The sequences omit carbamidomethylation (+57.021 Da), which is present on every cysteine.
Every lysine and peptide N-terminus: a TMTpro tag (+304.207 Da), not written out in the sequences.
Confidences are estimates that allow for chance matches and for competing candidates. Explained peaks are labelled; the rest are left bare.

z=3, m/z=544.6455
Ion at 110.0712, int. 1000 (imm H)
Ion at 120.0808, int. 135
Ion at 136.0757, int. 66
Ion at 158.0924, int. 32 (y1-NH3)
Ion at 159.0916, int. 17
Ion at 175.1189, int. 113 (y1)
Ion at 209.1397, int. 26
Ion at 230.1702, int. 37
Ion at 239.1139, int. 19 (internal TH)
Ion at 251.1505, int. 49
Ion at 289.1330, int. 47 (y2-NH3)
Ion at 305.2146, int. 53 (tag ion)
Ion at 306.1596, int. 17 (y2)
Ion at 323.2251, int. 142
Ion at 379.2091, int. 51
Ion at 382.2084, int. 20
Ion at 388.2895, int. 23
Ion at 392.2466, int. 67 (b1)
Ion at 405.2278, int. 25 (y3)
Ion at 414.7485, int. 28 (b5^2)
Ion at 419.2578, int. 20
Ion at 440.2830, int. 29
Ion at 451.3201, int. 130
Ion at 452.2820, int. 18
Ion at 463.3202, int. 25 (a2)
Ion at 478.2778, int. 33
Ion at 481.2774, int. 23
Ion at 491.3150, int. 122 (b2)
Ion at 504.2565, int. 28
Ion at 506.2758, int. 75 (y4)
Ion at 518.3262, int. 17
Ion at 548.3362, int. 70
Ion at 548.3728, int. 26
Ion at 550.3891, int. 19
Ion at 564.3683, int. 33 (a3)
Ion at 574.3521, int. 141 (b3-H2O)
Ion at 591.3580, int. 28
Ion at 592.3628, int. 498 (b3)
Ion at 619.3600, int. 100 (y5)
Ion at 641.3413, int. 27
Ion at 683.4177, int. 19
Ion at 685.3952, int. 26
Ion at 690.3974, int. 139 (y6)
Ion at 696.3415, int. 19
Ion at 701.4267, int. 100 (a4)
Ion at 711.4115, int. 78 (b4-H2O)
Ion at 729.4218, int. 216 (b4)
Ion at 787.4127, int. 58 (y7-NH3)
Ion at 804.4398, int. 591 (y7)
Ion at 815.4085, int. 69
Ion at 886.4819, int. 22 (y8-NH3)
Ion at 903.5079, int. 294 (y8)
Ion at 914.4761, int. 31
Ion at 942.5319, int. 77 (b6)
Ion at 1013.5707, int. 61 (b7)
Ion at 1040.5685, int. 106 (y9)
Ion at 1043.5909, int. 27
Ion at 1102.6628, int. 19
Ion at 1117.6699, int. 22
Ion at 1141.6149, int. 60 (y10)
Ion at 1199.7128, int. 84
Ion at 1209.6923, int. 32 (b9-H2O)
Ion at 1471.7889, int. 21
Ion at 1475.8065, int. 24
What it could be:
* SVTHVNALTVMR (99%)
Mass error: -0.2 ppm
Share of listed intensity explained: 75%
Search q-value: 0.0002
From protein: Anion exchange protein 3 (Slc4a3, P23348)
Location: 1048-1059
Organism: Rattus norvegicus
Observed mass: 1630.915 Da

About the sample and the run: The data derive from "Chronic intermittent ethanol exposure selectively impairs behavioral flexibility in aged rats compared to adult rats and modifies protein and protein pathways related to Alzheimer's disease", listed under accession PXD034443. Source species: Rattus norvegicus. Recorded for this sample: material: hippocampus; time: young adult (8 weeks old at start); tmt mix: ethanol gavage and water gavage rats; fraction: 9. Digestion: trypsin. Measured on Q Exactive HF.